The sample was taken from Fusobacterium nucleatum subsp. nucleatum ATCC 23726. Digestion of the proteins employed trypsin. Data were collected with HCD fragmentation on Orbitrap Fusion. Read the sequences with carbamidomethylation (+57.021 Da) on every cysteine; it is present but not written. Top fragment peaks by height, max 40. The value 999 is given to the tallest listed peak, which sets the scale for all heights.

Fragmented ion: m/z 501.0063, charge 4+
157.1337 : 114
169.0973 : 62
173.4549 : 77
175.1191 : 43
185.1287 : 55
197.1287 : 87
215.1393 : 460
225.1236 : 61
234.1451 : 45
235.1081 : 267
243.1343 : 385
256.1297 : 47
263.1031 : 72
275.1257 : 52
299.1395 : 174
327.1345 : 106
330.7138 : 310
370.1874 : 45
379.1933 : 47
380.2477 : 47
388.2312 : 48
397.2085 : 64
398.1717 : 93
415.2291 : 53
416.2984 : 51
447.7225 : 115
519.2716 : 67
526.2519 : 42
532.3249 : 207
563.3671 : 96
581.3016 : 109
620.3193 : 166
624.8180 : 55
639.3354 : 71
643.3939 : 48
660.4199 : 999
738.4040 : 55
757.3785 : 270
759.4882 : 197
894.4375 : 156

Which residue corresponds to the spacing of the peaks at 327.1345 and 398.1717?
The two peaks differ by 71.0372; this matches alanine (A), residue mass 71.0371.

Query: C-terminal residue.
Arginine [R].

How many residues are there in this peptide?
Residues: 18.

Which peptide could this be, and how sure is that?
YYAIEISPAVHHTMGGVR, firm

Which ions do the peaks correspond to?
y7	757.3785
a2	299.1395
y6	620.3193
y8	894.4375
y8 2+	447.7225
y11 2+	581.3016
b2	327.1345
b3	398.1717
y5	519.2716
y12 2+	624.8180
y4	388.2312
y7 2+	379.1933
int(SPA)	256.1297
y7-H2O 2+	370.1874
y1	175.1191
Probable second peptide in the scan: EIVPFLRK/2 at m/z 501.31, with b2 243.1343, y3 416.2984, y4 563.3671, y5 660.4199, y6 759.4882